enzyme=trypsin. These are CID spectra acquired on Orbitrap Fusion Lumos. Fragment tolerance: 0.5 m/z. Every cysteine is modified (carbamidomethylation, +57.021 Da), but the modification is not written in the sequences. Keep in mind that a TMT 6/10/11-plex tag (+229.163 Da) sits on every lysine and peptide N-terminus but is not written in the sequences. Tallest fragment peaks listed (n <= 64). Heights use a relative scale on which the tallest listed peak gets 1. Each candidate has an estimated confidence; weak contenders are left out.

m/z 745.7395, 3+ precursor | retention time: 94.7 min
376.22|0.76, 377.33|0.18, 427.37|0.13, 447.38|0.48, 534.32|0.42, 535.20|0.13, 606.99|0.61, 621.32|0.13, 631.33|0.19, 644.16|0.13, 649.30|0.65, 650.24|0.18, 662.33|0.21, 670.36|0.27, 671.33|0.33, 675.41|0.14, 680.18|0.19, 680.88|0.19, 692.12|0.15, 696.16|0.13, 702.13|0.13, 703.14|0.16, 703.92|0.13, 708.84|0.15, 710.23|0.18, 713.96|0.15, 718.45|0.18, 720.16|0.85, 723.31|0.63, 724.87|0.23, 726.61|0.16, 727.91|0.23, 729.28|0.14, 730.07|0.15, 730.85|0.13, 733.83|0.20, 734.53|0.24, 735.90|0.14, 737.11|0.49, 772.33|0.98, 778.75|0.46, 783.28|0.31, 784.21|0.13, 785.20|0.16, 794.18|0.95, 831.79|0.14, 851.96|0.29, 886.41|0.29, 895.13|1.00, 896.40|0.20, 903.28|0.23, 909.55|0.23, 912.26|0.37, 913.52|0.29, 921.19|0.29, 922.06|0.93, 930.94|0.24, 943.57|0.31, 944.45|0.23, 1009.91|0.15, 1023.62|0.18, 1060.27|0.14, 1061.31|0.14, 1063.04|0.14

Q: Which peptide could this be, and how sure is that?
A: {"NINVLEGNEQFVDSAK": "99%"}

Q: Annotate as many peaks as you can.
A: {"b14²⁺": 895.13, "b12²⁺": 794.18, "y1": 376.22, "y4": 649.30, "b9²⁺": 606.99, "y2": 447.38, "y3": 534.32, "b10²⁺": 671.33, "y12²⁺ or b5": 783.28, "b4": 670.36, "y4-H2O": 631.33, "y7": 1023.62, "y1+i": 377.33, "y4+i": 650.24, "y3+i": 535.20}

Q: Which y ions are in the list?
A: y1, y2, y3, y4 and y7.

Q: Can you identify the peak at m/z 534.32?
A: m/z 534.32 corresponds to y3, i.e. the last 3 residues (SAK), charge 1+.

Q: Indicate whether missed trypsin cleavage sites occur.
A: The peptide contains none.

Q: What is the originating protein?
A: Anionic trypsin-2 (Prss2, P07146), residues 77 to 92.